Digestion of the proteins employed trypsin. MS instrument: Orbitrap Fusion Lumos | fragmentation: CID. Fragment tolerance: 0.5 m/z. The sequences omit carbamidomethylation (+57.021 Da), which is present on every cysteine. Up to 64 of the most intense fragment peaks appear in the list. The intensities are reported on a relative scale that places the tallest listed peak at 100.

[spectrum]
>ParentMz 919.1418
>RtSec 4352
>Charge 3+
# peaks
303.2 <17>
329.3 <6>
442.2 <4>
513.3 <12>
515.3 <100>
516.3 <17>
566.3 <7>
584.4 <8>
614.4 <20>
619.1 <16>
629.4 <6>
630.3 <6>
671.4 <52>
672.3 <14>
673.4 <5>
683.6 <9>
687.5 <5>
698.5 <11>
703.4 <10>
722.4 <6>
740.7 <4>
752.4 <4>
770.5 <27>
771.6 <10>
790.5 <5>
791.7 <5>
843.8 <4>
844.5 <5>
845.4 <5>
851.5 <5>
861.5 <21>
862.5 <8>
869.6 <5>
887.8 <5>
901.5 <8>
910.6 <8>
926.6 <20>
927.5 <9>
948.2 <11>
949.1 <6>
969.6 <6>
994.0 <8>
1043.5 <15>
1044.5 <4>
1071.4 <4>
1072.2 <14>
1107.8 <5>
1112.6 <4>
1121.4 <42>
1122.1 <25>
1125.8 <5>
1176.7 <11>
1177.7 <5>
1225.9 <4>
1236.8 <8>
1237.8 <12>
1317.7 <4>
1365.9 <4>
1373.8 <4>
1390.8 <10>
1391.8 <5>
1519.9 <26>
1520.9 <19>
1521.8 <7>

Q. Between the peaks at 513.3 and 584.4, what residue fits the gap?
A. Measured gap 71.1 versus residue mass 71.0: a match to alanine (A).

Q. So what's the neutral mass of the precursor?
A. 2754.404 Da, obtained as 3 × (m/z − 1.00728).

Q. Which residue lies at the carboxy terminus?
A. R = arginine.

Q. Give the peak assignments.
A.
303.2: y2 +QR
515.3: y4 +PD
614.4: y5 +V
671.4: y6 +G
770.5: y7 +V
869.6: y8 +V
926.6: y9 +G
1236.8: y12 +PNV
619.1: y12++
1365.9: y13 +E
683.6: y13++
790.5: y15++ +TI
948.2: y18++ +PFA
329.3: b3 +NDV
442.2: b4 +L
513.3: b5 +A
584.4: b6 +A
698.5: b7 +N
861.5: b8 +Y
1176.7: b11 +PFA
1390.8: b13 +TI
1519.9: b14 +E
994.0: b19++
1043.5: b20++ +V
1121.4: b22++ +GV
752.4: y7-H2O
851.5: y8-H2O
566.3: b6-H2O
844.5: b8-NH3
1373.8: b13-NH3
516.3: y4 iso1
672.3: y6 iso1
771.6: y7 iso1
862.5: b8 iso1
927.5: y9 iso1
1177.7: b11 iso1
1391.8: b13 iso1
1520.9: b14 iso1

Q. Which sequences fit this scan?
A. NDVLAANYPFATIEPNVGVVGVPDQR (99%)

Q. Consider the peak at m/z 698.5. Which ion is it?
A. m/z: 698.5 | Ion: b7 | Description: the first 7 residues (NDVLAAN), charge 1+

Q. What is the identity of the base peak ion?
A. The peak at m/z 515.3 comes from y4, that is, the last 4 residues (PDQR), charge 1+.

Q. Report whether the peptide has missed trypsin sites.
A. None present.

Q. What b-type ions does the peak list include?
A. b3, b4, b5, b6, b7, b8, b11, b13, b14, b19, b20 and b22.